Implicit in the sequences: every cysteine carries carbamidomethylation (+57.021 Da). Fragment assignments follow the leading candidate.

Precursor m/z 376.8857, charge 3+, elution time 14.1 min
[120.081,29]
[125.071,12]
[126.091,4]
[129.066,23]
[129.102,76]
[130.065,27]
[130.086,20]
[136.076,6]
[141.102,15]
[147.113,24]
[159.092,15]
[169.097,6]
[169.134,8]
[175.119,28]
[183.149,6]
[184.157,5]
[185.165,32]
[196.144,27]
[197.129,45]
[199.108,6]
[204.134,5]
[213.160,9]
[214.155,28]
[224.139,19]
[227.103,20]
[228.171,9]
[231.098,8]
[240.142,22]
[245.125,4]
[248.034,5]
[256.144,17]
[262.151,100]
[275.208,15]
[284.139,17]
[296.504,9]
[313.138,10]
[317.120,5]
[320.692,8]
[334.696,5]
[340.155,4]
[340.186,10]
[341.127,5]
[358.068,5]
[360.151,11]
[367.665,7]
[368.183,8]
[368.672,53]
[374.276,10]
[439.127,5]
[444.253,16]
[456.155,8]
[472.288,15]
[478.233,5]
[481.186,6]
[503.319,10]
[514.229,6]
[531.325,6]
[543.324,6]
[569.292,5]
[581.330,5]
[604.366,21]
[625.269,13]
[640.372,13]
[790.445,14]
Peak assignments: 147.11 (y1) | 275.21 (y2) | 374.28 (y3) | 503.32 (y4) | 604.37 (y5) | 790.45 (y6) | 444.25 (y7²⁺) | 296.50 (y7³⁺) | 129.10 (y1-H2O) | 130.09 (y1-NH3) | 224.14 (b2-H2O) | 214.16 (a2) | 159.09 (imm. W)
Potential peptides:
  QIPWTEVKK (0.99)
Molecular formula: C53H85N13O14 | Precursor error: +1.2 ppm | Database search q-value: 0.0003 | Organism: Homo sapiens | Order not fixed by the main ion series: Q1-I2

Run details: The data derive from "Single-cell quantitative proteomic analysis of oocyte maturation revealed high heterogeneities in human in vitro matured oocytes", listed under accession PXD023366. The sample analysed here came from Homo sapiens. Conditions of this sample: material: oocyte (single cell); time: germinal vesicle stage; treatment: none (immature). Enzyme used for proteolysis: trypsin. Measured on Q Exactive HF (HCD).